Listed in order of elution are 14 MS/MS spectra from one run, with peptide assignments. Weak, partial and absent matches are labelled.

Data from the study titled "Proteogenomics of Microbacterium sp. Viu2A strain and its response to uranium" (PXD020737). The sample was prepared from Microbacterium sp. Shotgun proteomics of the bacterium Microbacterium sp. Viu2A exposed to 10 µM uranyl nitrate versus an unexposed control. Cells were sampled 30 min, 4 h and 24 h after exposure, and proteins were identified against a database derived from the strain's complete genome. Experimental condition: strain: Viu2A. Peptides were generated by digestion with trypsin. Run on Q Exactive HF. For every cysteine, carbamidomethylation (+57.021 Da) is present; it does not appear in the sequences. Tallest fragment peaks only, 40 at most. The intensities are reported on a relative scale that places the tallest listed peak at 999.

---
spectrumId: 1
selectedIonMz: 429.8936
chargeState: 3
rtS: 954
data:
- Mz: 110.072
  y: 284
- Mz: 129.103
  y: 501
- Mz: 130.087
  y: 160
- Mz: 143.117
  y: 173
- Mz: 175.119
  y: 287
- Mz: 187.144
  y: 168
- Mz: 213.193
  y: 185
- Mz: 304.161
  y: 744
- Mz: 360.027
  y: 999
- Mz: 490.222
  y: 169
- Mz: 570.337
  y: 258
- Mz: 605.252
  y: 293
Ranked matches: {"AVRDKLDADER": 0.99}
Modifications: none; Elemental formula: C52H90N18O20; Precursor error: +0.8 ppm; Stretches of unproven order: A1-K5, A8-D9
Assigned peaks:
mz,ion
304.161,y2
605.252,y5
175.119,y1
570.337,b5
143.117,a2
490.222,y4

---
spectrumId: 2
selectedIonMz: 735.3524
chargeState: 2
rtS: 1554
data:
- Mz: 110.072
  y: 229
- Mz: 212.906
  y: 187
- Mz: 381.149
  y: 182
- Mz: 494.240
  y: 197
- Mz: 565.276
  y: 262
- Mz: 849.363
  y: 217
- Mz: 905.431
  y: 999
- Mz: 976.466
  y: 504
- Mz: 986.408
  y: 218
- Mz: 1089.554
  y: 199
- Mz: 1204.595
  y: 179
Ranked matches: {"AGHDLAPSDVSSSAR": 0.90}
Modifications: none; Elemental formula: C59H96N20O24; Precursor error: -0.3 ppm; Stretches of unproven order: A1-H3, P7-R15
Assigned peaks:
mz,ion
905.431,y9
976.466,y10
565.276,b6
110.072,immonium H
1089.554,y11
494.240,b5
381.149,b4
1204.595,y12

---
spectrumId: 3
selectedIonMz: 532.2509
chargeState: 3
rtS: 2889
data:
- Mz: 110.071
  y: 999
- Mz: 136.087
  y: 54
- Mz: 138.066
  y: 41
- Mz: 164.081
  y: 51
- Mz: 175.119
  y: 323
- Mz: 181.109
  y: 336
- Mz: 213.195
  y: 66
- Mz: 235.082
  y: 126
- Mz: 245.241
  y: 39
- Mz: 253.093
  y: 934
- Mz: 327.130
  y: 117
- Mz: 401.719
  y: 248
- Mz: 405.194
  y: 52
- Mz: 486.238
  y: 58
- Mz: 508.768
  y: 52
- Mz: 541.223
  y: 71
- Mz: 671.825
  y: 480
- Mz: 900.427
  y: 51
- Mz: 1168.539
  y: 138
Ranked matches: {"HDPNDVDWLGRDR": 0.90}
Modifications: none; Elemental formula: C67H99N23O23; Precursor error: +1.5 ppm; Stretches of unproven order: H1-D2, P3-D5, V6-D7, W8-D12
Assigned peaks:
mz,ion
110.071,immonium H
253.093,b2
671.825,y11++
175.119,y1
401.719,y6++
235.082,b2-H2O
327.130,internal DPN
541.223,internal PNDVD
486.238,y4-NH3
508.768,y8++
900.427,y7-NH3

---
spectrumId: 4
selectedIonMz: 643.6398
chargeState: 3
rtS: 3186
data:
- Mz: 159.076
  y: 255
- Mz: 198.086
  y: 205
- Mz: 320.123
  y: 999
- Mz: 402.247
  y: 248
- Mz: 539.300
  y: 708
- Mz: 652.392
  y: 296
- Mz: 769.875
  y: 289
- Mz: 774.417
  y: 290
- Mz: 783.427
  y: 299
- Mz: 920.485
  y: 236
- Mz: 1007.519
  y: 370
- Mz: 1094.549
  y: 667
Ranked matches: {"GDFASGASAASSHMIHGGIR": 0.90}
Modifications: none; Elemental formula: C80H125N27O27S; Precursor error: +0.9 ppm; Stretches of unproven order: G1-F3, S5-A10, G17-R20
Assigned peaks:
mz,ion
320.123,b3
539.300,y5
1094.549,y10
1007.519,y9
783.427,y7
652.392,y6
769.875,y16++
159.076,internal AS
402.247,y4
920.485,y8

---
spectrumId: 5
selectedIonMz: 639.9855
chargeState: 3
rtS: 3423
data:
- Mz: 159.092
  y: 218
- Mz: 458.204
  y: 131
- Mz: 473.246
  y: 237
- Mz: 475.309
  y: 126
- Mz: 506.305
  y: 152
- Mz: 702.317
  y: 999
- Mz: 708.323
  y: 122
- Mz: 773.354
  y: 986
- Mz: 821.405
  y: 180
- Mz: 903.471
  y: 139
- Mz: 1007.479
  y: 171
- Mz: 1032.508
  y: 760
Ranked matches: {"GVHLVGPADGELAGGDSGPGR": 0.90}
Modifications: none; Elemental formula: C80H128N26O29; Precursor error: +0.3 ppm; Protein: Coenzyme A biosynthesis bifunctional protein CoaBC (coaBC, A0AAD3X4M1); Residues: 145-165; Stretches of unproven order: G1-V5, G6-G10, G14-D16, S17-R21
Assigned peaks:
mz,ion
702.317,y8
773.354,y9
1032.508,b11
473.246,y5
506.305,b5
903.471,b10

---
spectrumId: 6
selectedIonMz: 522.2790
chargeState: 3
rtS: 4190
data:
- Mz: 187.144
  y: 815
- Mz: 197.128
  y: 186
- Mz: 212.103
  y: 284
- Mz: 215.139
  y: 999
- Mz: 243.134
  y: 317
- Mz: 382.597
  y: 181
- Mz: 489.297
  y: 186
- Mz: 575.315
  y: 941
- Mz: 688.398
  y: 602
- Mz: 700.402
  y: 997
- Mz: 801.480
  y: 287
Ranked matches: {"TIYSESIAPNLTAGK": 0.60}
Assigned peaks:
mz,ion
215.139,b2
700.402,y7
187.144,a2
212.103,internal PN
197.128,b2-H2O
489.297,y5

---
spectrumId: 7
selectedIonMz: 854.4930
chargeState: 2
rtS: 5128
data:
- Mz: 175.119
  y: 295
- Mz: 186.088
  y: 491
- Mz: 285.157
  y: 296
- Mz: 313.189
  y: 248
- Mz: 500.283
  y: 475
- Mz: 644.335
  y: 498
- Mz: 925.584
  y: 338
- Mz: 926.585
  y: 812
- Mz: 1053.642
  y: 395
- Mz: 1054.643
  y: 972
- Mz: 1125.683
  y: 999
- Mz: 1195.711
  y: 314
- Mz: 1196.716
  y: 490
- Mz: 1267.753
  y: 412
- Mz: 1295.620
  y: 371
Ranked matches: {"EAIQAAAGAPVQLTVLR": 0.90}
Modifications: none; Elemental formula: C75H130N22O23; Precursor error: +2.1 ppm; Stretches of unproven order: E1-A5, G8-A9, P10-L16
Assigned peaks:
mz,ion
1053.642,y10
925.584,y8
1195.711,y12
175.119,y1
Likely also present: ANVEFFDEIGSPGGAAK/2 at m/z 854.91, with b2 186.088, b3 285.157, y6 500.283, y8 644.335, y13 1295.620

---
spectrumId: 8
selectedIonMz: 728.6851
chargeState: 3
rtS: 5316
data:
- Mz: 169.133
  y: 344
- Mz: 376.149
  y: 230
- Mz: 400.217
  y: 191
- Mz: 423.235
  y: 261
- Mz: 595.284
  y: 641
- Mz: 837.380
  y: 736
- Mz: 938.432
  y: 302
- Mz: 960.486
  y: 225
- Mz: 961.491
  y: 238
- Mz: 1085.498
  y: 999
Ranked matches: {"TGLQPDYAGPVFTNQGDTFR": 0.90}
Modifications: none; Elemental formula: C97H142N26O32; Precursor error: +2.3 ppm; Stretches of unproven order: T1-Q4, P5-V11, N14-Q15, G16-D17, T18-R20
Assigned peaks:
mz,ion
1085.498,y9
837.380,y7
595.284,y5
938.432,y8
423.235,y3
376.149,internal PDY
400.217,b4

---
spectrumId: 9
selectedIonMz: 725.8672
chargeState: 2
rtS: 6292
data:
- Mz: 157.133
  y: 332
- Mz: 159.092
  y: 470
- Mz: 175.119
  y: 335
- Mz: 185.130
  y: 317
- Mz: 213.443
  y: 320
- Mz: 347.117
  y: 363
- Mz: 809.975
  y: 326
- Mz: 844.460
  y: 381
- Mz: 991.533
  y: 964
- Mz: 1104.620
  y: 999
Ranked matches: {"WCLFQLAQASAR": 0.90}
Modifications: only the fixed ones; Elemental formula: C65H99N19O17S; Precursor error: +0.8 ppm; Stretches of unproven order: W1-C2, Q5-A11
Assigned peaks:
mz,ion
1104.620,y10
991.533,y9
159.092,immonium W
844.460,y8
347.117,b2
175.119,y1
157.133,internal LA-CO
185.130,internal LA

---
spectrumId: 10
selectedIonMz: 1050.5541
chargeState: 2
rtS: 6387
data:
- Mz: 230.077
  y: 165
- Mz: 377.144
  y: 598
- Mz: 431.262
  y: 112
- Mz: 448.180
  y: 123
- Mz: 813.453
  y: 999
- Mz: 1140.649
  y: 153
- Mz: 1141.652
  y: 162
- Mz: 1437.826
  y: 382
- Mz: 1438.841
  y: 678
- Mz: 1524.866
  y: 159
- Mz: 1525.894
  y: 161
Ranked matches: {"NDFAQSPSLTLLPAVDVAGGK": 0.90}
Modifications: none; Elemental formula: C93H150N24O31; Precursor error: +1.8 ppm; Protein: 1-(5-phosphoribosyl)-5-[(5-phosphoribosylamino)methylideneamino] imidazole-4-carboxamide isomerase (hisA, A0A4Y4B3E9); Residues: 2-22; Stretches of unproven order: N1-D2, P7-L9, T10-L12, P13-D16, V17-K21
Assigned peaks:
mz,ion
813.453,y9
377.144,b3
1437.826,y15
230.077,b2
1141.652,y12 isotope
1524.866,y16
1140.649,y12
448.180,b4
431.262,y5

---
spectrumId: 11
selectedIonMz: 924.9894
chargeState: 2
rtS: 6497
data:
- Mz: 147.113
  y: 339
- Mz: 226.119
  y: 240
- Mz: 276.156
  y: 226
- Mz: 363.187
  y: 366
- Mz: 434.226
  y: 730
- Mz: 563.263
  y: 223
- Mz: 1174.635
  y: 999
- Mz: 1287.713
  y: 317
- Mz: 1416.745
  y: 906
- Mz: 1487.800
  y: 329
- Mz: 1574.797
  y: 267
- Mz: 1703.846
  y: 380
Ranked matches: {"ATAVVDRFLAELEASEK": 0.90}
Modifications: none; Elemental formula: C81H133N21O28; Precursor error: +0.7 ppm; Stretches of unproven order: A1-L12
Assigned peaks:
mz,ion
434.226,y4
363.187,y3
147.113,y1
226.119,b3-H2O
276.156,y2
563.263,y5

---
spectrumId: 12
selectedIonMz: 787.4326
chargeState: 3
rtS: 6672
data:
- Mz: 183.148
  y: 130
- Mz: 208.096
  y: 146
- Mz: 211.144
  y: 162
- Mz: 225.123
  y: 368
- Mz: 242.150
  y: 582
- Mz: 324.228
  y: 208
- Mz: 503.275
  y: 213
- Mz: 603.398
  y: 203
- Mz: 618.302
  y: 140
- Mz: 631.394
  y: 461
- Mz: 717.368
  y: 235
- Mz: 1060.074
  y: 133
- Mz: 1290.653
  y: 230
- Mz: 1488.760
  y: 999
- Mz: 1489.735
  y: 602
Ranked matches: {"IQPLLIGHPTPETFVVDAWAR": 0.90}
Modifications: none; Elemental formula: C111H170N28O29; Precursor error: +3.0 ppm; Stretches of unproven order: I1-Q2, P3-H8, P9-T10, P11-V15, A18-R21
Assigned peaks:
mz,ion
1488.760,y13
242.150,b2
631.394,internal PLLIGH
225.123,b2-NH3
717.368,y6
1290.653,y11
503.275,y4
324.228,internal PLL
211.144,internal PL
618.302,y5
1060.074,y19++
183.148,internal PL-CO

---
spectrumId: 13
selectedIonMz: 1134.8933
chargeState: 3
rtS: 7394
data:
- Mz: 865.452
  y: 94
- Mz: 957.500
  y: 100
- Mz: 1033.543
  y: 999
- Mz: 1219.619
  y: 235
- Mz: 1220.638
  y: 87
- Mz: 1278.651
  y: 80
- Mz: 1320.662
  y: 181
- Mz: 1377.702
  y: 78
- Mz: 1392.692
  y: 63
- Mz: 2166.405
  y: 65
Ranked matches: {"GRESLETLATYGVTTGLDM[Oxidation]ATWPASQFQSLR": 0.60}
Assigned peaks:
mz,ion
1033.543,y9
1219.619,y10
1320.662,y11
957.500,b9
865.452,y7
1377.702,b13

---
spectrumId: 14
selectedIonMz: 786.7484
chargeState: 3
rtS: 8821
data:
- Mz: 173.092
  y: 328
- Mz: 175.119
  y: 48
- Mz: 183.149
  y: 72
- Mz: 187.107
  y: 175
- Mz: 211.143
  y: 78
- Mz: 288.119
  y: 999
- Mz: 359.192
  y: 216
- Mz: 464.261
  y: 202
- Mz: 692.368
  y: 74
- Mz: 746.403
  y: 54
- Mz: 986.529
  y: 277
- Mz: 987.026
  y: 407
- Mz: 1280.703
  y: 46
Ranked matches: {"TADVPIVGDVRDVLTDLDAAFR": 0.90}
Modifications: none; Elemental formula: C103H168N28O35; Precursor error: +0.3 ppm; Stretches of unproven order: T1-A2, P5-D16, L17-D18, A19-F21
Assigned peaks:
mz,ion
288.119,b3
987.026,y18++ isotope
173.092,b2
986.529,y18++
464.261,y4
211.143,internal PI
692.368,y6
183.149,internal PI-CO
175.119,y1